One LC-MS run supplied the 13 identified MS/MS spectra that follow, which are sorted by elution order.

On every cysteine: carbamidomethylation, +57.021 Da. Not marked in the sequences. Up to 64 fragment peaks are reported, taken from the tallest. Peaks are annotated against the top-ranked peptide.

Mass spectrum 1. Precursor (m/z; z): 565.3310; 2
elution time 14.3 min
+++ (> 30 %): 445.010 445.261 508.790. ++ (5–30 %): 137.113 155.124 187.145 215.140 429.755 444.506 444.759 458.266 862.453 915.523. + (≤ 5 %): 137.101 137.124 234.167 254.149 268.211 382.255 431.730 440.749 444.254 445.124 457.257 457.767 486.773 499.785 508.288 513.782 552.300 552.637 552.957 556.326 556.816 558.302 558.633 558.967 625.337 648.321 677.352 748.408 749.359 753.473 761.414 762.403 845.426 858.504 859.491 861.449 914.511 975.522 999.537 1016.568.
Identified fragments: y1-H2O = 137.113 | a2 = 187.145 | b2 = 215.140 | b3-H2O = 254.149 | y2 = 268.211 | y3 = 382.255 | y7^2+ = 429.755 | b8^2+ = 431.730 | y8^2+ = 458.266 | y9-H2O^2+ = 499.785 | y9^2+ = 508.790 | precursor-H2O^2+ = 556.326 | precursor-NH3^2+ = 556.816 | y5 = 625.337 | b7 = 748.408 | b8-NH3 = 845.426 | y7 = 858.504 | b8 = 862.453 | y8 = 915.523 | y9-NH3 = 999.537 | y9 = 1016.568
Ranked matches:
- ITGPK[Label:13C(6)15N(2)]NENIK[Label:13C(6)15N(2)] (very strong, 99%)
Chemical formula: C36[13C]12H84N10[15N]4O16
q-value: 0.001

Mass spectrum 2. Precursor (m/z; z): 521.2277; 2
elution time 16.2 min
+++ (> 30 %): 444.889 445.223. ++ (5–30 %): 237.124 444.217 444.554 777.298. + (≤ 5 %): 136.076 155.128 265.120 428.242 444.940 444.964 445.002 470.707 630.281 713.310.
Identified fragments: immonium Y = 136.076 | y1 = 155.128 | a2 = 237.124 | b2 = 265.120 | y3 = 428.242 | y7^2+ = 470.707
Ranked matches:
- TYM[Oxidation]SDCLK[Label:13C(6)15N(2)] (strong, 90%)
Chemical formula: C36[13C]6H68N8[15N]2O16S2
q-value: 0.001

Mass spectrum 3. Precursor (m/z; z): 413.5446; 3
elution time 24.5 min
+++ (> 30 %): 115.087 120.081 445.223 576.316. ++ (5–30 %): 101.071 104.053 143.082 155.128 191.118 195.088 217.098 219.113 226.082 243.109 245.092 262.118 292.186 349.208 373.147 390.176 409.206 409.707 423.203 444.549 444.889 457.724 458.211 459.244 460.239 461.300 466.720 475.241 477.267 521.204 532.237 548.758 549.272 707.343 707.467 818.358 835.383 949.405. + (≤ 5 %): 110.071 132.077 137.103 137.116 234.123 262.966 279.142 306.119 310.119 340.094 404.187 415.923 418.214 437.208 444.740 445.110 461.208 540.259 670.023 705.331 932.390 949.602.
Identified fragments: immonium Q = 101.071 | immonium M = 104.053 | immonium H = 110.071 | a2 = 115.087 | immonium F = 120.081 | y1-H2O = 137.116 | b2 = 143.082 | y1 = 155.128 | int(AF-CO) = 191.118 | int(GH) = 195.088 | int(AF) = 219.113 | int(FN-CO) = 234.123 | int(NQ) = 243.109 | int(FN) = 262.118 | y2 = 292.186 | y3 = 349.208 | int(FNQ) = 390.176 | b4 = 404.187 | y7-NH3^2+ = 409.707 | y7^2+ = 418.214 | y4-NH3 = 460.239 | int(AFNQ) = 461.208 | y8-NH3^2+ = 466.720 | y8^2+ = 475.241 | y4 = 477.267 | b5 = 532.237 | y9-NH3^2+ = 540.259 | y9^2+ = 548.758 | y5 = 576.316
Ranked matches:
- AAFNQMVQGHK[Label:13C(6)15N(2)] (very strong, 99%)
Chemical formula: C47[13C]6H83N15[15N]2O15S
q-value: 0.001

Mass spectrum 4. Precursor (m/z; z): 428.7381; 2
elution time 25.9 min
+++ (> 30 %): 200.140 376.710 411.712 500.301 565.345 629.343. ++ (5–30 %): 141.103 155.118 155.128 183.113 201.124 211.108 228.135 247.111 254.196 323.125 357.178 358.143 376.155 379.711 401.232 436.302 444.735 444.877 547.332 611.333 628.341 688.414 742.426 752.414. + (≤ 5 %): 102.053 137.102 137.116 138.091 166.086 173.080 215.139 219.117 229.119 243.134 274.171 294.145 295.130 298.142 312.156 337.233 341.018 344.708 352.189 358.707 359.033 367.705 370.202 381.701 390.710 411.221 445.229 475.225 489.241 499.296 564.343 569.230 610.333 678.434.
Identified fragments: immonium E = 102.053 | y1-H2O = 137.116 | y1 = 155.128 | a2 = 200.140 | int(EV-CO) = 201.124 | b2-NH3 = 211.108 | int(LE-CO) = 215.139 | int(VM[Oxidation]-CO) = 219.117 | b2 = 228.135 | int(EV) = 229.119 | int(LE) = 243.134 | int(VM[Oxidation]) = 247.111 | y2 = 254.196 | y3-CH4SO = 337.233 | b3 = 357.178 | int(EVM[Oxidation]-H2O) = 358.143 | int(EVM[Oxidation]) = 376.155 | y3 = 401.232 | y4-CH4SO = 436.302 | int(EVM[Oxidation]V) = 475.225 | int(LEVM[Oxidation]) = 489.241 | y4 = 500.301 | y5-CH4SO = 565.345 | y5-H2O = 611.333 | y5 = 629.343 | y6-CH4SO = 678.434 | y6 = 742.426
Ranked matches:
- NLEVM[Oxidation]VK[Label:13C(6)15N(2)] (very strong, 99%)
Chemical formula: C30[13C]6H65N7[15N]2O12S
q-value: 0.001

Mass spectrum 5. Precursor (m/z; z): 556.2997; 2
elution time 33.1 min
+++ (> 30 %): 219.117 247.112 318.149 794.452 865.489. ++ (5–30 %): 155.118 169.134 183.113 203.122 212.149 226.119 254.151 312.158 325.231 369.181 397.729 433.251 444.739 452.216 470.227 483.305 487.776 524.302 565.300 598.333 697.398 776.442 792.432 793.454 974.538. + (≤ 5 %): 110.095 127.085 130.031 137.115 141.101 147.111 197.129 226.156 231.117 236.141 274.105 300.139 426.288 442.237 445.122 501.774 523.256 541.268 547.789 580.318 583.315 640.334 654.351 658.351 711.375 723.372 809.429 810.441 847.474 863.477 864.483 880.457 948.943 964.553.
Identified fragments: y1-H2O = 137.115 | int(PV-CO) = 169.134 | b2-CH4SO = 183.113 | int(PV) = 197.129 | y2 = 212.149 | a2 = 219.117 | b2 = 247.112 | b3-CH4SO = 254.151 | int(DGT) = 274.105 | b3-H2O = 300.139 | int(PVD) = 312.158 | b3 = 318.149 | y3 = 325.231 | int(PVDG) = 369.181 | y8^2+ = 397.729 | y9^2+ = 433.251 | int(PVDGT) = 470.227 | y5 = 483.305 | precursor-CH4SO^2+ = 524.302 | precursor-NH3^2+ = 547.789 | b6-CH4SO = 565.300 | y6-H2O = 580.318 | int(PVDGTI) = 583.315 | y6 = 598.333 | y7 = 697.398 | b8-CH4SO = 723.372 | y8-H2O = 776.442 | y8 = 794.452 | y9-H2O = 847.474 | y9 = 865.489 | y10 = 964.553
Ranked matches:
- M[Oxidation]VAPVDGTIGK[Label:13C(6)15N(2)] (very strong, 99%)
Chemical formula: C41[13C]6H82N10[15N]2O16S
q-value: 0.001

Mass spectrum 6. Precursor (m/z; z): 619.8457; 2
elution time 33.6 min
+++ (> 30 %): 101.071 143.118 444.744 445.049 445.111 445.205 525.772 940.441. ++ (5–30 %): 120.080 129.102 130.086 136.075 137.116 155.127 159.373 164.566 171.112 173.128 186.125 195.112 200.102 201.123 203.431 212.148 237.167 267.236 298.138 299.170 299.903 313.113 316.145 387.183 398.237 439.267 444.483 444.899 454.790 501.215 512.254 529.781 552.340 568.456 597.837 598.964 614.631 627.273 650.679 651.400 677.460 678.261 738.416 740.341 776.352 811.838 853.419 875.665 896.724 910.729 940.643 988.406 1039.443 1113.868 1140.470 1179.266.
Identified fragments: immonium Q = 101.071 | y1-H2O = 137.116 | a2 = 143.118 | y1 = 155.127 | b2 = 171.112 | b3 = 299.170 | y4 = 439.267 | b5 = 501.215 | y10-H2O^2+ = 525.772 | y5 = 552.340 | y6 = 651.400
Ranked matches:
- VAQSDSVINGLK[Label:13C(6)15N(2)] (very strong, 99%)
Chemical formula: C46[13C]6H91N13[15N]2O19
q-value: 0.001

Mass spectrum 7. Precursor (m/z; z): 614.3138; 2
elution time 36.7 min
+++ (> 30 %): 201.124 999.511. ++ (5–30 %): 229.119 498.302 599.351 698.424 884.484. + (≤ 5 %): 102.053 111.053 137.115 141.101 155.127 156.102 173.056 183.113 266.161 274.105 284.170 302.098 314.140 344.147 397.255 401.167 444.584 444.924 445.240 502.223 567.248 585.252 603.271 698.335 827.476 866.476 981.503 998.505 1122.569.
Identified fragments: immonium E = 102.053 | y1-H2O = 137.115 | y1 = 155.127 | int(DG) = 173.056 | a2 = 201.124 | b2 = 229.119 | y2-H2O = 266.161 | y2 = 284.170 | int(DGE) = 302.098 | b3 = 344.147 | y3 = 397.255 | b4 = 401.167 | y4 = 498.302 | y5 = 599.351 | y6 = 698.424 | y8-H2O = 866.476 | y8 = 884.484 | y9-H2O = 981.503 | y9 = 999.511
Ranked matches:
- DIDGEVTTLEK[Label:13C(6)15N(2)] (very strong, 99%)
Chemical formula: C45[13C]6H86N10[15N]2O22
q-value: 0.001

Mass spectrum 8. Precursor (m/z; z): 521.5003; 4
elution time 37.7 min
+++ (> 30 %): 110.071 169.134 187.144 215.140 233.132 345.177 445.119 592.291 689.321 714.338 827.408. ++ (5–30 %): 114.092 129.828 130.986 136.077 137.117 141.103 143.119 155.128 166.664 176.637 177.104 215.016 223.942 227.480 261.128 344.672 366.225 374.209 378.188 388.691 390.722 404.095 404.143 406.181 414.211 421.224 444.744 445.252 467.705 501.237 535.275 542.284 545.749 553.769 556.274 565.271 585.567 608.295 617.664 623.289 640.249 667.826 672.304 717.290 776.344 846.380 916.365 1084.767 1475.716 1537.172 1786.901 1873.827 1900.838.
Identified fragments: immonium H = 110.071 | immonium Y = 136.077 | y1-H2O = 137.117 | y1 = 155.128 | a2 = 233.132 | b2 = 261.128 | y6^2+ = 345.177 | b3 = 374.209 | y7^2+ = 388.691 | int(DSNS) = 404.143 | int(PGNH) = 406.181 | int(YLH) = 414.211 | y3 = 421.224 | y4 = 535.275 | b9^2+ = 553.769 | y5 = 592.291 | y16^3+ = 608.295 | y6-NH3 = 672.304 | y6 = 689.321 | y13^2+ = 717.290 | y15-H2O^2+ = 846.380
Ranked matches:
- M[Oxidation]IIYLHGFDSNSPGNHEK[Label:13C(6)15N(2)] (very strong, 99%)
Chemical formula: C85[13C]6H135N23[15N]2O29S
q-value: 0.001

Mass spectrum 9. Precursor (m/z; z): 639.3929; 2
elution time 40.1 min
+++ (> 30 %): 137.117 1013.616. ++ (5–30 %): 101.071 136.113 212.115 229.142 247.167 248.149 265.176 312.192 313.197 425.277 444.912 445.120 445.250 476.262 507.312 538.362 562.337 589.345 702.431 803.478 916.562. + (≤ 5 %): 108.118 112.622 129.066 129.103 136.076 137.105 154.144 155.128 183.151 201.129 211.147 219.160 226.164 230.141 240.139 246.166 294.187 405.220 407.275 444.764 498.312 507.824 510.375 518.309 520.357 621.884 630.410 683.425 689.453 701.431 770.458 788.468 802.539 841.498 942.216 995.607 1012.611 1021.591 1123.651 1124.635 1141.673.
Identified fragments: immonium Q = 101.071 | immonium Y = 136.076 | y1-H2O = 137.117 | y1 = 155.128 | int(PL-CO) = 183.151 | int(PL) = 211.147 | y2 = 226.164 | b2-H2O = 247.167 | b2-NH3 = 248.149 | b2 = 265.176 | int(PLT-H2O) = 294.187 | int(PLT) = 312.192 | y3 = 313.197 | int(PLTL) = 425.277 | y4 = 476.262 | y9-H2O^2+ = 498.312 | y9^2+ = 507.312 | b9-NH3^2+ = 518.309 | int(PLTLL) = 538.362 | b10^2+ = 562.337 | y5 = 589.345 | b6 = 689.453 | int(PLTLLY) = 701.431 | y6 = 702.431 | b7 = 802.539 | y7 = 803.478 | y8 = 916.562 | y9-H2O = 995.607 | y9 = 1013.616 | b10 = 1123.651 | y10-NH3 = 1124.635 | y10 = 1141.673
Ranked matches:
- K[Label:13C(6)15N(2)]QPLTLLYSAK[Label:13C(6)15N(2)] (very strong, 99%)
Chemical formula: C47[13C]12H100N10[15N]4O16
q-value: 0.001

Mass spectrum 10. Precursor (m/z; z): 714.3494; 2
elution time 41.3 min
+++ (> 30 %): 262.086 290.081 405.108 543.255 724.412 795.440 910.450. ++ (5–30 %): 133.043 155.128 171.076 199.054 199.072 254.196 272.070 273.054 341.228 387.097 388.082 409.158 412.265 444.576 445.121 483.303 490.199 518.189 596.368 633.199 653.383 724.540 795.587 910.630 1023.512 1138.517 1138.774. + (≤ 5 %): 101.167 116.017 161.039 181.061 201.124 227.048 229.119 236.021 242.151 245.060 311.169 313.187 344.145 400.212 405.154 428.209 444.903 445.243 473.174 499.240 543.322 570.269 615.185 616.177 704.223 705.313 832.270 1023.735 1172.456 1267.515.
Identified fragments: a1 = 133.043 | y1 = 155.128 | int(DL-CO) = 201.124 | int(DL) = 229.119 | int(AGI) = 242.151 | y2 = 254.196 | a2 = 262.086 | b2-H2O = 272.070 | b2 = 290.081 | int(AAGI) = 313.187 | y3 = 341.228 | int(DLD) = 344.145 | b3-H2O = 387.097 | b3 = 405.108 | y4 = 412.265 | y5 = 483.303 | a4 = 490.199 | b4 = 518.189
Ranked matches:
- CEDLDAAGIAASVK[Label:13C(6)15N(2)] (very strong, 99%)
Chemical formula: C52[13C]6H98N14[15N]2O23S
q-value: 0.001

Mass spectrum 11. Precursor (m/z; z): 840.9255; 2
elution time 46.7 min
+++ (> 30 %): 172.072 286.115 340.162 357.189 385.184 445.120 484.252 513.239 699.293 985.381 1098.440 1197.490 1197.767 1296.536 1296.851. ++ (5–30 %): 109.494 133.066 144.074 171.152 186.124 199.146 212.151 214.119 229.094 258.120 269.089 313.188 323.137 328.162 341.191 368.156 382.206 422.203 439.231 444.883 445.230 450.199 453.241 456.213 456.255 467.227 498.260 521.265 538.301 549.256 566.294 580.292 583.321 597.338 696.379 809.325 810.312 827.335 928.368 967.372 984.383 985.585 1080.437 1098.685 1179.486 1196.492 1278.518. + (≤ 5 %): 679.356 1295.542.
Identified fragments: b2 = 172.072 | y2 = 212.151 | a3 = 258.120 | b3-NH3 = 269.089 | b3 = 286.115 | int(NVV) = 313.188 | int(NNV) = 328.162 | y3 = 341.191 | a4 = 357.189 | b4-NH3 = 368.156 | b4 = 385.184 | y4 = 456.213 | a5 = 456.255 | b5-NH3 = 467.227 | b5 = 484.252 | y5 = 513.239 | b6-NH3 = 566.294 | b6 = 583.321
Ranked matches:
- GNNVVVLGTQWGDEGK[Label:13C(6)15N(2)] (very strong, 99%)
Chemical formula: C66[13C]6H113N19[15N]2O25
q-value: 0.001

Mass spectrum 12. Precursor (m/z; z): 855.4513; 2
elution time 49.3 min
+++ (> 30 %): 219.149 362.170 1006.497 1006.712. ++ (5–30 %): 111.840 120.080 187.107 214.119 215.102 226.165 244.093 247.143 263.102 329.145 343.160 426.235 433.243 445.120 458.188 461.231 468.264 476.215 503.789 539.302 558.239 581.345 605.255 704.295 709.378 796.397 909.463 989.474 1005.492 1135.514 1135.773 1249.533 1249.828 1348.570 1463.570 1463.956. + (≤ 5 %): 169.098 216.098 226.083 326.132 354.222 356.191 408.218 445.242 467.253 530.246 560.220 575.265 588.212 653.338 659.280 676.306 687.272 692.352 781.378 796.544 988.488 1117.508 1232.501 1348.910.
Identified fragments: immonium F = 120.080 | a2 = 219.149 | y2 = 226.165 | b2 = 247.143 | int(DVN) = 329.145 | int(VNE) = 343.160 | y3 = 354.222 | int(QIN) = 356.191 | b3 = 362.170 | int(PLSQ) = 426.235 | a4 = 433.243 | int(DVNE) = 458.188 | b4 = 461.231 | y4 = 468.264 | int(FDVN) = 476.215 | y9^2+ = 503.789 | y5 = 581.345
Ranked matches:
- VFDVNEPLSQINQAK[Label:13C(6)15N(2)] (very strong, 99%)
Chemical formula: C69[13C]6H120N18[15N]2O25
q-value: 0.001

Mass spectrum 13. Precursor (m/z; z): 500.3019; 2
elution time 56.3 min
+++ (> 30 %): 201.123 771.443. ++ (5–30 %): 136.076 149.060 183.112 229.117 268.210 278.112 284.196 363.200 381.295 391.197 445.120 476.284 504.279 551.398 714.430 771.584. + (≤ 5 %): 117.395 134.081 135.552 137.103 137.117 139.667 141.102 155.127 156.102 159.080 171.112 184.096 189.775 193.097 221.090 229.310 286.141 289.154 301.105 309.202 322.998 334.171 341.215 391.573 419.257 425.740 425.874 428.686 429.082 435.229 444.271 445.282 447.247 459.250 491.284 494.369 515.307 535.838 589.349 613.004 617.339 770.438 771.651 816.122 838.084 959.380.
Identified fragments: immonium Y = 136.076 | y1-H2O = 137.117 | y1 = 155.127 | int(LG) = 171.112 | int(GY-CO) = 193.097 | a2 = 201.123 | int(GY) = 221.090 | b2 = 229.117 | y2 = 268.210 | int(GYG) = 278.112 | int(GLL) = 284.196 | b3 = 286.141 | int(LGY) = 334.171 | y3 = 381.295 | int(LGYG) = 391.197 | y5 = 551.398
Ranked matches:
- DLGYGLLLK[Label:13C(6)15N(2)] (very strong, 99%)
Chemical formula: C41[13C]6H78N8[15N]2O13
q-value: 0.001

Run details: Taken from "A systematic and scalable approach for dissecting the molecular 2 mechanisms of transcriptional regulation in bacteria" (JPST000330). Source species: Escherichia coli. Digestion enzyme: trypsin. MS/MS on LTQ Orbitrap Elite, fragmentation by HCD.